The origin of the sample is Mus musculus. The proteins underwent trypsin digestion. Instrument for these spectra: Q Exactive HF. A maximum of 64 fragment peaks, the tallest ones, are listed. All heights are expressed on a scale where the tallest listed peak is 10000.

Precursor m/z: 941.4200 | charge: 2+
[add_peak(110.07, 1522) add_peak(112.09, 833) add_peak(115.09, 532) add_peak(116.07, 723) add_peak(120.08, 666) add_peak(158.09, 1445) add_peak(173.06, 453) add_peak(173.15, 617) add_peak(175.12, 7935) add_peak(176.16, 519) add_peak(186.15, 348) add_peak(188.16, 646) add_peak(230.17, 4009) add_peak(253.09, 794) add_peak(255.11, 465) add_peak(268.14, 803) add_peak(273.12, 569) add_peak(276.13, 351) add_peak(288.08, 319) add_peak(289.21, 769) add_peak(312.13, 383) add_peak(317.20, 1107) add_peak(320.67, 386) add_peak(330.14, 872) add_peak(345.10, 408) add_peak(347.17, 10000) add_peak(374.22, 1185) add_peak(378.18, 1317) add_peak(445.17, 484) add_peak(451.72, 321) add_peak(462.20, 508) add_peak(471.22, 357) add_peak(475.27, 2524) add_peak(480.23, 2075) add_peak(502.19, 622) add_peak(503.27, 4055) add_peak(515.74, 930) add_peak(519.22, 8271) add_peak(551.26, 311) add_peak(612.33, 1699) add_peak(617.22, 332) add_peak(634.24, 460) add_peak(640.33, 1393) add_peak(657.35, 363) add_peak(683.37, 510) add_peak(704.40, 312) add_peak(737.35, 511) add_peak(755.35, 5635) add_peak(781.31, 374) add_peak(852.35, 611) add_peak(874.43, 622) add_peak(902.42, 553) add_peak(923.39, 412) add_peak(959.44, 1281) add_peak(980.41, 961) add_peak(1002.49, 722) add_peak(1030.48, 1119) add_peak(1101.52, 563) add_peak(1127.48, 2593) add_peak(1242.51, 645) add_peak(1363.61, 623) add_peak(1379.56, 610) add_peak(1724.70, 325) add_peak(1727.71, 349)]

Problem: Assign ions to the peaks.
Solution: y_1 +R = 175.12, y_3 +GD = 347.17, y_4 +D = 462.20, y_5 +G = 519.22, y_6 +D = 634.24, y_7 +F = 781.31, y_8 +A = 852.35, y_9 +A = 923.39, y_10 +G = 980.41, y_11 +F = 1127.48, y_12 +D = 1242.51, y_13 +H = 1379.56, b_1 +[TMT6plex]-S = 317.20, b_2 +G = 374.22, b_3 +E = 503.27, b_4 +H = 640.33, b_5 +D = 755.35, b_6 +F = 902.42, b_7 +G = 959.44, b_8 +A = 1030.48, b_8^2 = 515.74, b_9 +A = 1101.52, b_9^2 = 551.26, b_11 +FD = 1363.61, y_1-17 = 158.09, y_2-17 = 273.12, y_3-17 = 330.14, y_4-17 = 445.17, y_5-17 = 502.19, y_6-17 = 617.22, b_5-18 = 737.35, a_1 = 289.21, a_3 = 475.27, a_4 = 612.33, a_6 = 874.43, a_8 = 1002.49, int DG = 173.06, int HD = 253.09, int FGA = 276.13, int DGD = 288.08, int DGDG = 345.10, immonium H = 110.07, immonium R-17 = 112.09, immonium F = 120.08, whole tag = 230.17

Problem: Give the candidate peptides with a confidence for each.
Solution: [TMT6plex]-SGEHDFGAAFDGDGDR, 0.99

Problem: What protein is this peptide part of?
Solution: Phosphoglucomutase-1 (Pgm1, Q9D0F9), residues 278 to 293.